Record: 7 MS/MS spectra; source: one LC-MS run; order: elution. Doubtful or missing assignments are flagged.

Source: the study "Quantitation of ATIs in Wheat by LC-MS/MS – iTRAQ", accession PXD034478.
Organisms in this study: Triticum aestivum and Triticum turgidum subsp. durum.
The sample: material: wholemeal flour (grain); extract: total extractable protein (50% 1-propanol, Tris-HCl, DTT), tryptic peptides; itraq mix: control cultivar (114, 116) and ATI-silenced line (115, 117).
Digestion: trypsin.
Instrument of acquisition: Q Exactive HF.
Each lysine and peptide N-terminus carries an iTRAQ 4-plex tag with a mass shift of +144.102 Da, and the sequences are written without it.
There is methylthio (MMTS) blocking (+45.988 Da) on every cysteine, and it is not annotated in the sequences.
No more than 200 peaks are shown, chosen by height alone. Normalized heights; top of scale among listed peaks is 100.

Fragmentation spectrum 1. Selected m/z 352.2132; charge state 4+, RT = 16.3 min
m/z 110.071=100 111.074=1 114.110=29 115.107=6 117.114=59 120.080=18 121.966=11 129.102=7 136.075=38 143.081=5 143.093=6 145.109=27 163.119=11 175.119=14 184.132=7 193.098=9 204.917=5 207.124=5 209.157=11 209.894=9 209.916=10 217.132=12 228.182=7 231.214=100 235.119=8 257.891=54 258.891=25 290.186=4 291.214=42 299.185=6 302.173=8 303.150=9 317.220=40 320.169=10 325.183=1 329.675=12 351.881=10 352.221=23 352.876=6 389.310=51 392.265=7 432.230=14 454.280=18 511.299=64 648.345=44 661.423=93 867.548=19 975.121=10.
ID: KPFPHGYK
Conf.: 0.70
Lower-ranked matches: none in contention
Marked peaks:
110.071  imm(H)
661.423  b(3)
511.299  y(3)
117.114  reporter
389.310  a(1)
291.214  y(1)
136.075  imm(Y)
114.110  reporter
145.109  whole tag
454.280  y(2)
120.080  imm(F)
209.157  b(1)++
235.119  PH internal
299.185  b(5)+++
115.107  reporter
207.124  PH-CO internal
111.074  imm(H) isotope

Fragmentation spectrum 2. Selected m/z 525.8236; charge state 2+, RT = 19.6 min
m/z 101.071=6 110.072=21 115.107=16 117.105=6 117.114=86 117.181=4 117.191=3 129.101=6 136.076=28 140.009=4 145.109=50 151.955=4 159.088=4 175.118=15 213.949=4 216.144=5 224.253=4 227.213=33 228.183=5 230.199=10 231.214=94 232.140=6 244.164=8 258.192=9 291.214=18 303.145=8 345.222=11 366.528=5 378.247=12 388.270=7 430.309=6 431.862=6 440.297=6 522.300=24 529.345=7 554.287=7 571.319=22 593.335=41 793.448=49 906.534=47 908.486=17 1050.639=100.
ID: ISIAGSSK
Conf.: 0.90
Lower-ranked matches: none in contention
Error: +0.2 ppm | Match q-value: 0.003
Marked peaks:
1050.639  p
117.114  reporter
145.109  whole tag
793.448  y(7)
593.335  y(5)
522.300  y(4)
291.214  y(1)
115.107  reporter
378.247  y(2)
345.222  b(2)
230.199  a(1)
258.192  b(1)
529.345  b(4)
117.105  reporter
440.297  b(3)-H2O
430.309  a(3)

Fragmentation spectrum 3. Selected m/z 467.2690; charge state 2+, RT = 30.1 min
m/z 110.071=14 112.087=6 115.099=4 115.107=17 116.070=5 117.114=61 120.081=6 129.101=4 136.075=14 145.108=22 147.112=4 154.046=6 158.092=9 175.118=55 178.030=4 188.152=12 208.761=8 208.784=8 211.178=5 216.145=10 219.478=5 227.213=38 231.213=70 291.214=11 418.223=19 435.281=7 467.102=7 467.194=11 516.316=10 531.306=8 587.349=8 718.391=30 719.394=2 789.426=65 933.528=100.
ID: AMALLDR
Conf.: 0.90
Lower-ranked matches: none in contention
Error: -0.1 ppm | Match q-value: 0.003
Marked peaks:
933.528  p
117.114  reporter
175.118  y(1)
718.391  y(6)
145.108  whole tag
418.223  b(3)
115.107  reporter
188.152  a(1)
216.145  b(1)
516.316  y(4)
158.092  y(1)-NH3
531.306  b(4)
587.349  y(5)
112.087  imm(R-NH3)
719.394  y(6) isotope

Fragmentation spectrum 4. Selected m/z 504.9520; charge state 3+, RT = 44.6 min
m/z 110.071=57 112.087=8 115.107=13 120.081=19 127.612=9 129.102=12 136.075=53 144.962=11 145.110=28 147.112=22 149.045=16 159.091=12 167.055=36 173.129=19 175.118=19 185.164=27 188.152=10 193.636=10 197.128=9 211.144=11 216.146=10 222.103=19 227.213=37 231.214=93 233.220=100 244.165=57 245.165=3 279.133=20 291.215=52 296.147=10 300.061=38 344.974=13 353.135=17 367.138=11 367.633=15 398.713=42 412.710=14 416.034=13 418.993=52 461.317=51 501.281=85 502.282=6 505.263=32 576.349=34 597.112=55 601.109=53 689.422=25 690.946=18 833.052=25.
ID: ALGDWHLDGLK
Conf.: 0.85
Lower-ranked matches: none in contention
Error: +0.1 ppm | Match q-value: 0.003
Marked peaks:
501.281  b(4)
110.071  imm(H)
291.215  y(1)
461.317  y(3)
576.349  y(4)
145.110  whole tag
689.422  y(5)
412.710  b(6)++
115.107  reporter
159.091  imm(W)
216.146  b(1)
188.152  a(1)
502.282  b(4) isotope

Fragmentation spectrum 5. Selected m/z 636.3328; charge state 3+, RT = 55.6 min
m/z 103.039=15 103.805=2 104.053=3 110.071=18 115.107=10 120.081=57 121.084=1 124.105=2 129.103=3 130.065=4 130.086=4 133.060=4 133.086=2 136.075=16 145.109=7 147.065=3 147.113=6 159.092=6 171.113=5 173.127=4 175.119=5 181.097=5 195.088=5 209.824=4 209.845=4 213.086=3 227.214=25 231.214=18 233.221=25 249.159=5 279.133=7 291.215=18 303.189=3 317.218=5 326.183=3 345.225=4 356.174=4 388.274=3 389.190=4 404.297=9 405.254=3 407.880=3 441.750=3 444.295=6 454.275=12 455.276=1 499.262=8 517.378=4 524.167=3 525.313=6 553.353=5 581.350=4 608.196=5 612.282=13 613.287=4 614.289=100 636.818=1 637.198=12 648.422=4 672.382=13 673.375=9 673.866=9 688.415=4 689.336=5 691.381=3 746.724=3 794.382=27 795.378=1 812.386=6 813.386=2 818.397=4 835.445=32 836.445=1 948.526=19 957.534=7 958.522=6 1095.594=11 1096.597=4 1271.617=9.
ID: unknown

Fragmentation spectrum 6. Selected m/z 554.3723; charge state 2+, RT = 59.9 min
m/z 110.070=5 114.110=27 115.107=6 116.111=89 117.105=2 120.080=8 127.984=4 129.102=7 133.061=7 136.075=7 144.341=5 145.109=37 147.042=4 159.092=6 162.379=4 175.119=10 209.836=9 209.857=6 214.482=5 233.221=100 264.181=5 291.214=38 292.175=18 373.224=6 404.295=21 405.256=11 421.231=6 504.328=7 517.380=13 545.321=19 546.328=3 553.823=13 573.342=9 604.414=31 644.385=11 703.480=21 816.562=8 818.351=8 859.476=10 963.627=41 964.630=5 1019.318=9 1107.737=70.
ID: FISLVLK
Conf.: 0.50
Lower-ranked matches: none in contention
Marked peaks:
116.111  reporter
1107.737  p
291.214  y(1)
145.109  whole tag
114.110  reporter
404.295  y(2)
703.480  y(5)
292.175  b(1)
405.256  b(2)
816.562  y(6)
120.080  imm(F)
115.107  reporter
264.181  a(1)
117.105  reporter

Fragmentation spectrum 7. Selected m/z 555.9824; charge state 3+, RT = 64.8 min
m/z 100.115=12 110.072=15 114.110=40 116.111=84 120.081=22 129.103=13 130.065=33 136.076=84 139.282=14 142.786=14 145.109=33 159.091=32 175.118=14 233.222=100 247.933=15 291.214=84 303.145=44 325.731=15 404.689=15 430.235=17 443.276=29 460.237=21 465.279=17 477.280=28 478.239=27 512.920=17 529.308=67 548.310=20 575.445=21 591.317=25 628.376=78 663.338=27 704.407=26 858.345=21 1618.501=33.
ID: VDAVVYLVDAADK
Conf.: 0.95
Lower-ranked matches: none in contention
Error: +1.5 ppm | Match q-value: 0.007
Marked peaks:
291.214  y(1)
116.111  reporter
136.076  imm(Y)
628.376  b(5)
529.308  b(4)
114.110  reporter
145.109  whole tag
477.280  y(3)
663.338  y(5)
548.310  y(4)
430.235  b(3)